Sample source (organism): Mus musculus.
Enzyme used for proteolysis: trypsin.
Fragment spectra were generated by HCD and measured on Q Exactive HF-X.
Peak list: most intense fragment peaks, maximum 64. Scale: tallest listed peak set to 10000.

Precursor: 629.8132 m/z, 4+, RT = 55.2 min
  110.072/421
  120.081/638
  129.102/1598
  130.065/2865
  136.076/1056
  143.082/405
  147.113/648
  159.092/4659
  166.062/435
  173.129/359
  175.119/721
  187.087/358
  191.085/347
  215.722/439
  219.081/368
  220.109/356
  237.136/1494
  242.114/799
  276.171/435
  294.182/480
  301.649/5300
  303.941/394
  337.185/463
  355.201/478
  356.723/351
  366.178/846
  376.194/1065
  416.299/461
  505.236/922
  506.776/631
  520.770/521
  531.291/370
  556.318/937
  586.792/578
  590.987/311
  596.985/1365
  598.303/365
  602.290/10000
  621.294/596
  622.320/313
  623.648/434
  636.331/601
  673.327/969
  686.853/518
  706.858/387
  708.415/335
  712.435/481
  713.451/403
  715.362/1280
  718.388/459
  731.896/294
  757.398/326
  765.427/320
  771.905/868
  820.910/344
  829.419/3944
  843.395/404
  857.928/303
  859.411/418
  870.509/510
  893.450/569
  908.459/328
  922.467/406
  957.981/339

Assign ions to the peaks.
175.119 y1 | 376.194 y3 | 505.236 y4 | 602.290 y5 | 301.649 y5^2 | 673.327 y6 | 859.411 y7 | 237.136 b2 | 366.178 b3 | 586.792 b10^2 | 636.331 b11^2 | 686.853 b12^2 | 715.362 b13^2 | 771.905 b14^2 | 829.419 b15^2 | 922.467 b16^2 | 957.981 b17^2 | 718.388 b6-18 | 706.858 b13-17^2 | 820.910 b15-17^2 | 110.072 imm H | 159.092 imm W

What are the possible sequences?
VHELKEHNGQVTGIDWAPESNR (prob. 0.99)

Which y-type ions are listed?
y1, y3, y4, y5, y6 and y7.

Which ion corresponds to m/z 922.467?
m/z 922.467 = b16^2; the first 16 residues (VHELKEHNGQVTGIDW), charge 2+.

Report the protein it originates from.
Actin-related protein 2/3 complex subunit 1B (Arpc1b, Q9WV32), residues 45 to 66.

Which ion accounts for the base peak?
The m/z 602.290 peak is y5, meaning the last 5 residues (PESNR), charge 1+.